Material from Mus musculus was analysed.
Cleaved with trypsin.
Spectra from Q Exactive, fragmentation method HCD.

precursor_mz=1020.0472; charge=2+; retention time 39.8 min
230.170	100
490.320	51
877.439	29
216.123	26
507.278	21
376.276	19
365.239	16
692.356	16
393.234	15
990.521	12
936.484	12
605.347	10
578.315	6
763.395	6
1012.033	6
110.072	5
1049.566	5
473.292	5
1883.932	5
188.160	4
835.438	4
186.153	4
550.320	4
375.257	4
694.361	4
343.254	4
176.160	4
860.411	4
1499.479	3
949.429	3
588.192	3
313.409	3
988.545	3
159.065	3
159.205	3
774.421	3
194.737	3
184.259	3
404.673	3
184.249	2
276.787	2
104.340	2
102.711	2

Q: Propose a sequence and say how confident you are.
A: [+229.1629]-YNANANIITTEDNK[+229.1629] (confidence 99%)

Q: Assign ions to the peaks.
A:
- y(1), 376.28
- y(2), 490.32
- y(3), 605.35
- y(5), 835.44
- y(6), 936.48
- y(7), 1049.57
- b(1), 393.23
- b(2), 507.28
- b(3), 578.32
- b(4), 692.36
- b(5), 763.40
- b(6), 877.44
- b(7), 990.52
- y(2)-NH3, 473.29
- b(6)-NH3, 860.41
- a(1), 365.24
- a(3), 550.32
- cleaved tag, 230.17

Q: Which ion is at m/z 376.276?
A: The peak at m/z 376.276 is the ion y(1), which here means the last residue (K), charge 1+.